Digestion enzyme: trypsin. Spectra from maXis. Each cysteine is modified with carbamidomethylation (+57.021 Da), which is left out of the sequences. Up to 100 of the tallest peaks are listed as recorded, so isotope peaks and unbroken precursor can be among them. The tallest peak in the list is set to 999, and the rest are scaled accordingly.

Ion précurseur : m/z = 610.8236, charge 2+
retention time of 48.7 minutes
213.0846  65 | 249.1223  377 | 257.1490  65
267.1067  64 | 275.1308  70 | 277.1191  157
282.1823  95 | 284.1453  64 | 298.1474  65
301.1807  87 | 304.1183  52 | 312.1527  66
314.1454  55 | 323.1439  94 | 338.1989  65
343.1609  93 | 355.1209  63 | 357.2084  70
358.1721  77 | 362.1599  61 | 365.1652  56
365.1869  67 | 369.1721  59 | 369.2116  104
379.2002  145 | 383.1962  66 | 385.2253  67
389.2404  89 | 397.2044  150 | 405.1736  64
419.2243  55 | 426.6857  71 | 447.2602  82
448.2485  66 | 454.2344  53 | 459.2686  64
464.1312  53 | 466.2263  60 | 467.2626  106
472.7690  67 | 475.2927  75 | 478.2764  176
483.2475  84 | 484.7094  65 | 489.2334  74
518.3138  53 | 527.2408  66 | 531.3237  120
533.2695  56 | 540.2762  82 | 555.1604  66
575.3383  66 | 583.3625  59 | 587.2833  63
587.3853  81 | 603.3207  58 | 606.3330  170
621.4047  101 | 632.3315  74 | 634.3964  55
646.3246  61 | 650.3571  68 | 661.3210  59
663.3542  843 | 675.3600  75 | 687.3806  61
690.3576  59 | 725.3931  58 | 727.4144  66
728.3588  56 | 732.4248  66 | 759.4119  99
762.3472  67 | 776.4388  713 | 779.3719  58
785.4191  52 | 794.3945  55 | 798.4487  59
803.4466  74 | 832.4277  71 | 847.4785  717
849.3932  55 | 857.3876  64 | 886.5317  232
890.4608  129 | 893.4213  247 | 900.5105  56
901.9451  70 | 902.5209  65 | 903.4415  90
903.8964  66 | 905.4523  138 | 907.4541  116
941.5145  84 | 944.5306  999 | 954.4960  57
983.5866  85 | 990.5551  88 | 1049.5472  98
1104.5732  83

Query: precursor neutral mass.
Multiplying (m/z − 1.00728) by 2 gives a neutral mass of 1219.633 Da.

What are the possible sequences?
FEPALGQVFGR
ID confidence: 0.99

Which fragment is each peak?
  249.1223 a2
  277.1191 b2
  282.1823 int PAL
  467.2626 int PALGQ
  472.7690 y9++
  478.2764 y4
  540.2762 b5-H2O
  606.3330 y5
  646.3246 y6-NH3
  663.3542 y6
  759.4119 y7-NH3
  776.4388 y7
  847.4785 y8
  944.5306 y9

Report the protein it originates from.
Structural maintenance of chromosomes protein 3 (SMC3, Q56YN8), residues 610 to 620; it is shared, with other genes numbering 4.

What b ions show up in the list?
b2.

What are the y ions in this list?
y4, y5, y6, y7, y8 and y9.